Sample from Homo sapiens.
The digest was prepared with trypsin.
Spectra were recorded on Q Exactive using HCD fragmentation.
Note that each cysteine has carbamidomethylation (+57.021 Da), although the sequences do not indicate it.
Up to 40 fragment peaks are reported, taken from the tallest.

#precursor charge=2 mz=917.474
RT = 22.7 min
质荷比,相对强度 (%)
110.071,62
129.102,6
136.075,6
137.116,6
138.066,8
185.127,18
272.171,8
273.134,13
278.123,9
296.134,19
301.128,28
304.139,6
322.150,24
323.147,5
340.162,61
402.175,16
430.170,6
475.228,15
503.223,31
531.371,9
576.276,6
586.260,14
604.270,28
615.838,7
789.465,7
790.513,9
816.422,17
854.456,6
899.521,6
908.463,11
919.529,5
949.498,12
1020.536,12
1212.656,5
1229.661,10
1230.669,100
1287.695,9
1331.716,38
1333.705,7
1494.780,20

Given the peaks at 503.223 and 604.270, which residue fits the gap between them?
The separation is 101.047, consistent with threonine (T) at residue mass 101.048.

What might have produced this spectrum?
TTHYTPLACGSNPLK[Label:13C(6)15N(2)]R[Label:13C(6)15N(4)]
Reliability: 99%

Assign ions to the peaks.
y11 1230.669
imm(H) 110.071
b3 340.162
y12 1331.716
b4 503.223
b5 604.270
int HY 301.128
b3-H2O 322.150
y13 1494.780
y1 185.127
y14++ 816.422
int THY 402.175
a4 475.228
b5-H2O 586.260
int HY-CO 273.134
y9 1020.536
y8 949.498
parent-H2O++ 908.463
y4 531.371
y7 789.465
y11++ 615.838
imm(Y) 136.075
a5 576.276
y11-H2O 1212.656

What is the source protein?
H/ACA ribonucleoprotein complex subunit DKC1 (DKC1, O60832), residues 66 to 81.

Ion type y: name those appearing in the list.
y1, y4, y7, y8, y9, y11, y12, y13 and y14.

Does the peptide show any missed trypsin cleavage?
No, none.